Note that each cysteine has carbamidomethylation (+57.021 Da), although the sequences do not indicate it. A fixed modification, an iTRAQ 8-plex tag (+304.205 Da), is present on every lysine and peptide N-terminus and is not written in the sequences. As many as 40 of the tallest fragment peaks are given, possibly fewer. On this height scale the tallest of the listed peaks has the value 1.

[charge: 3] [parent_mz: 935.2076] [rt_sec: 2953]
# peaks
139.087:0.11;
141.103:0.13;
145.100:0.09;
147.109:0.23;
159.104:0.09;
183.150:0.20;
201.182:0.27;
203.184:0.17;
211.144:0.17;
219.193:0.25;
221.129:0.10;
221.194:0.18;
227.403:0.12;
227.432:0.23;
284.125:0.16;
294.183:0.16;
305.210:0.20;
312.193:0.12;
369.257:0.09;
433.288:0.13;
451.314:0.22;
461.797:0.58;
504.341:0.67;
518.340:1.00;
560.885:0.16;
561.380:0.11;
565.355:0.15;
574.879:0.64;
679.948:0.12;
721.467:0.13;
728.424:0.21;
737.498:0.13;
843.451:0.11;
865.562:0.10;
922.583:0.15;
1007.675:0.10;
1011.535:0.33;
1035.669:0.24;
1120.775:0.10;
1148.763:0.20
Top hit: KQGLLPLTFADPADYNK - high, 99%
Modified residues: only the fixed ones | Formula: C108[13C]21H207N30[15N]3O35 | Intensity explained: 62%
Fragment assignments: 183.15 is internal LP-CO, 211.14 is internal LP, 284.13 is internal ADP, 305.21 is tag ion, 369.26 is b1++, 433.29 is b2++, 451.31 is y1, 461.80 is b3++, 518.34 is b4++, 565.36 is y2, 574.88 is b5++, 679.95 is b7++, 721.47 is b8-H2O++, 728.42 is y3, 737.50 is b1, 843.45 is y4, 865.56 is b2, 922.58 is b3, 1007.68 is a4, 1011.54 is y6, 1035.67 is b4, 1148.76 is b5

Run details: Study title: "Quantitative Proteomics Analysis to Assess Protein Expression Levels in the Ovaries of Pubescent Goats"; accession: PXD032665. Biological source: Capra hircus. Conditions of this sample: strain: Anhui white goat; material: ovary; itraq mix: prepubertal and pubertal ovaries. Digest: trypsin. Data were collected on Q Exactive HF.